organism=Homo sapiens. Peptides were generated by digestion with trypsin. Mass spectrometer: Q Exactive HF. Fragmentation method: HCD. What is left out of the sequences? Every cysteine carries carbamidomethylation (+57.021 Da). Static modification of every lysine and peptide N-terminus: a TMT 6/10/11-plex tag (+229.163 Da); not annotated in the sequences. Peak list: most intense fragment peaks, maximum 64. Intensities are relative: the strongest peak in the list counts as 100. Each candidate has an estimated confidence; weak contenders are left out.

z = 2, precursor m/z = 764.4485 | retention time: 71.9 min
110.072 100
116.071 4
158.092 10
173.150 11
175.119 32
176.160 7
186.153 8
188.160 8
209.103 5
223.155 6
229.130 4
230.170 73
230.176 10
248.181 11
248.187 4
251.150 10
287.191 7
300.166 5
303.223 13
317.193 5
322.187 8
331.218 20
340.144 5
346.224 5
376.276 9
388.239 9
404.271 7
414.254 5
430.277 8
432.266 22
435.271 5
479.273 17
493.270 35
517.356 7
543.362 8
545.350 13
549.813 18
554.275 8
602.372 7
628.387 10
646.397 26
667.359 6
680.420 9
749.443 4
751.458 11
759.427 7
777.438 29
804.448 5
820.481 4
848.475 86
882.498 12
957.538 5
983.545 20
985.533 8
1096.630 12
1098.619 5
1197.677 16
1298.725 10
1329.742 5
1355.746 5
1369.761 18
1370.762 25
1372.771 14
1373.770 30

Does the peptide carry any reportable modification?
No.

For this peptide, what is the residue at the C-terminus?
Arginine, symbol R.

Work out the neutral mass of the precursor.
1526.882 Da; that is (m/z − 1.00728) times 2.

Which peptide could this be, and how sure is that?
TTITMAHLLAAR (firm, 99%)

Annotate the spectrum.
175.12 [y1], 317.19 [y3], 430.28 [y4], 543.36 [y5], 680.42 [y6], 751.46 [y7], 882.50 [y8], 983.55 [y9], 1096.63 [y10], 1197.68 [y11], 331.22 [b1], 432.27 [b2], 545.35 [b3], 646.40 [b4], 777.44 [b5], 848.48 [b6], 985.53 [b7], 493.27 [b7++], 1098.62 [b8], 549.81 [b8++], 158.09 [y1-NH3], 229.13 [y2-NH3], 300.17 [y3-NH3], 414.25 [b2-H2O], 628.39 [b4-H2O], 759.43 [b5-H2O], 303.22 [a1], 404.27 [a2], 517.36 [a3], 749.44 [a5], 820.48 [a6], 957.54 [a7], 209.10 [internal AH], 223.16 [internal HL-CO], 251.15 [internal HL], 322.19 [internal AHL], 340.14 [internal MAH], 435.27 [internal AHLL], 110.07 [imm H], 230.17 [intact tag]

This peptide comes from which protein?
Protein FAM98B (FAM98B, Q52LJ0), residues 264 to 275.

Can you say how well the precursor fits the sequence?
Calculation gives m/z 764.4476, hence an error of +1.2 ppm.

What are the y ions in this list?
y1, y3, y4, y5, y6, y7, y8, y9, y10 and y11.